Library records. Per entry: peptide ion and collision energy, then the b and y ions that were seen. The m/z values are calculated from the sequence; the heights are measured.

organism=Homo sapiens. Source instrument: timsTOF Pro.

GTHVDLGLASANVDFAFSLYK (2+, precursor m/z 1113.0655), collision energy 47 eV
[1602.8163,10] = y15
[1568.7704,12] = b16
[1432.7107,8] = y13
[1361.6736,19] = y12
[1350.6648,25] = b14
[1274.6416,2] = y11
[1235.6378,14] = b13
[1203.6045,23] = y10
[1136.5695,9] = b12
[1089.5615,8] = y9
[1022.5266,26] = b11
[990.4931,21] = y8
[951.4894,18] = b10
[875.4662,9] = y7
[864.4574,89] = b9
[793.4203,30] = b8
[728.3978,17] = y6
[680.3362,37] = b7
[657.3607,40] = y5
[623.3148,100] = b6
[510.2922,44] = y4
[510.2307,20] = b5
[423.2602,24] = y3
[395.2037,21] = b4
[310.1761,13] = y2
[296.1353,20] = b3

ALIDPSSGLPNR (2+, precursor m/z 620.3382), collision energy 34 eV
[942.4639,100] = y9
[827.4370,56] = y8
[730.3842,29] = y7
[643.3522,62] = y6
[386.2146,52] = y3

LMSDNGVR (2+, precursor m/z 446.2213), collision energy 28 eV
[778.3512,89] = y7
[647.3107,40] = y6
[560.2787,58] = y5
[445.2518,54] = y4
[331.2088,100] = y3
[274.1874,69] = y2

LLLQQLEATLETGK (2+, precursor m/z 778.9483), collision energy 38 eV
[1330.7213,15] = y12
[1217.6372,31] = y11
[1089.5786,36] = y10
[1010.5881,17] = b9
[961.5201,31] = y9
[909.5404,31] = b8
[848.4360,100] = y8
[838.5033,30] = b7
[719.3934,89] = y7
[709.4607,16] = b6
[648.3563,65] = y6
[596.3766,33] = b5
[547.3086,27] = y5
[468.3181,26] = b4
[434.2245,30] = y4
[340.2595,35] = b3
[305.1819,57] = y3
[227.1754,27] = b2

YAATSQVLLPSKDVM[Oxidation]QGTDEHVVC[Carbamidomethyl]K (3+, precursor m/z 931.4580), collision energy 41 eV
[1244.1145,77] = y22^2+
[1243.6152,18] = b23^2+
[1194.0811,61] = b22^2+
[1193.5907,69] = y21^2+
[1150.0747,55] = y20^2+
[1086.0454,67] = y19^2+
[1036.5112,100] = y18^2+
[979.9692,58] = y17^2+
[947.5197,66] = b9
[923.4271,58] = y16^2+
[903.4587,26] = b17^2+
[874.9008,65] = y15^2+
[834.4356,71] = b8
[721.3516,39] = b7
[709.8238,63] = y12^2+
[407.1925,65] = b4
[406.2119,85] = y3
[307.1435,35] = y2

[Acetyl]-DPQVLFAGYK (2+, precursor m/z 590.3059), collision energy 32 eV
[1033.4989,19] = b9
[870.4356,66] = b8
[813.4141,39] = b7
[797.4556,33] = y7
[698.3872,34] = y6
[482.2245,26] = b4
[367.1976,100] = y3
[310.1761,32] = y2